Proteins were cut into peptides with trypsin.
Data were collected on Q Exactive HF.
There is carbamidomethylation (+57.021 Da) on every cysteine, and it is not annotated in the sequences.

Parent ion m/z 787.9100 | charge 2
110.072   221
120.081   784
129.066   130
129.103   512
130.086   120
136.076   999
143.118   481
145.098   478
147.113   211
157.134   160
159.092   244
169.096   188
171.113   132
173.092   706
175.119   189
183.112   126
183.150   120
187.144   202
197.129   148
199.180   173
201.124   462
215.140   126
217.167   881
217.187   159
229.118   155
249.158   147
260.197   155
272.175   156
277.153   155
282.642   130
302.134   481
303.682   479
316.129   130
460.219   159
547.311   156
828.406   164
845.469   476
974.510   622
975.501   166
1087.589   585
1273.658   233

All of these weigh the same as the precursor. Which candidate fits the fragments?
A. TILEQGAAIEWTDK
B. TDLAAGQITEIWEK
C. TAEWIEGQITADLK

C, sequence TAEWIEGQITADLK. Number of matched b and y ions: 2 for A, 1 for B and 9 for C.

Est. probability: 0.99
Fragment ions: [(129.103, "y_1-H2O"), (130.086, "y_1-NH3"), (145.098, "a_2"), (147.113, "y_1"), (159.092, "immonium W"), (173.092, "b_2"), (260.197, "y_2"), (302.134, "b_3"), (547.311, "y_5"), (845.469, "y_8"), (974.510, "y_9"), (1087.589, "y_10"), (1273.658, "y_11")]